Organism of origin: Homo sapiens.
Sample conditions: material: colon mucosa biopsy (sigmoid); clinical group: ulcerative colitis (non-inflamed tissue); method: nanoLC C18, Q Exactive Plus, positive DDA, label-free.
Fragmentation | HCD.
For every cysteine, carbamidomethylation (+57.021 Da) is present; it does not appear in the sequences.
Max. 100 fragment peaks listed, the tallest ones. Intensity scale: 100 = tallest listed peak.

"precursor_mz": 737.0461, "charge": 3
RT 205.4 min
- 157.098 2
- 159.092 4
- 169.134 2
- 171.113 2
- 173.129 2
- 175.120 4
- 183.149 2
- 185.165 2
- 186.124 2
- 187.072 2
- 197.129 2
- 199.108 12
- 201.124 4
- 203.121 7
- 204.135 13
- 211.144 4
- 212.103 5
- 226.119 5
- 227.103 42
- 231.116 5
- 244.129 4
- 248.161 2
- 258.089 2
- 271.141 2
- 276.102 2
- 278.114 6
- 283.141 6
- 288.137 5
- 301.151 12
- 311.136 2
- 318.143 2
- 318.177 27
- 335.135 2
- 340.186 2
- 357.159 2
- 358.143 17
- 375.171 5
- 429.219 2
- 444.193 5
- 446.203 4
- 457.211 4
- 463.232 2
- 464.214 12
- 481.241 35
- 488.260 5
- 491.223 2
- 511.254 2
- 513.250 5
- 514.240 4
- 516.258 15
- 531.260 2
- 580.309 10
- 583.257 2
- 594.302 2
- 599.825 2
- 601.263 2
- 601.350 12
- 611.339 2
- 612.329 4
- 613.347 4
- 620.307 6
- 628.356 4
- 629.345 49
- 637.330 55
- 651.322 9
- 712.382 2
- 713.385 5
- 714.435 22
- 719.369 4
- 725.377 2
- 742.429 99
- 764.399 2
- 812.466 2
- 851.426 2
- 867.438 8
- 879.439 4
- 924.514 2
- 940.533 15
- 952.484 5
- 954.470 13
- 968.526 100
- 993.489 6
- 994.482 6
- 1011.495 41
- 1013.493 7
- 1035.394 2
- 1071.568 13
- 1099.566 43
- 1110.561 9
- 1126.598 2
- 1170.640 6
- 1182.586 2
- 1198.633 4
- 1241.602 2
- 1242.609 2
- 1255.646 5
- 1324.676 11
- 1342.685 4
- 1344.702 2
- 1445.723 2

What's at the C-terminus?
K, that is, lysine.

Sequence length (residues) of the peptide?
20 amino acid residues.

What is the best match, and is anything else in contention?
RDMIILPEMVGSMVGVYNGK (prob. 99%)

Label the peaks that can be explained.
y2 204.135, y3 318.177, y4 481.241, y5 580.309, y6 637.330, y8 867.438, y9 954.470, y10 1011.495, y11 1110.561, y12 1241.602, b4 516.258, b5 629.345, b6 742.429, b8 968.526, b9 1099.566, b10 1198.633, b10++ 599.825, b11 1255.646, b12 1342.685, y2-H2O 186.124, y3-NH3 301.151, y4-H2O 463.232, y4-NH3 464.214, y6-NH3 620.307, y7-NH3 719.369, y10-H2O 993.489, b5-H2O 611.339, b12-H2O 1324.676, a5 601.350, a6 714.435, a8 940.533, a9 1071.568, a10 1170.640, int. VG 157.098, int. LP-CO 183.149, int. PE-CO 199.108, int. MV-CO 203.121, int. LP 211.144, int. VGS-H2O 226.119, int. PE 227.103, int. MV 231.116, int. VGS 244.129, int. GSM-H2O 258.089, int. GSM 276.102, int. YN 278.114, int. MVG 288.137, int. YNG 335.135, int. LPE 340.186, int. PEM 358.143, int. MVGS 375.171, int. PEMV 457.211, int. PEMVGS 601.263, y12 isotope 1242.609

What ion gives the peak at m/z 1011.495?
The identity of the m/z 1011.495 peak is y10: the last 10 residues (GSMVGVYNGK), charge 1+.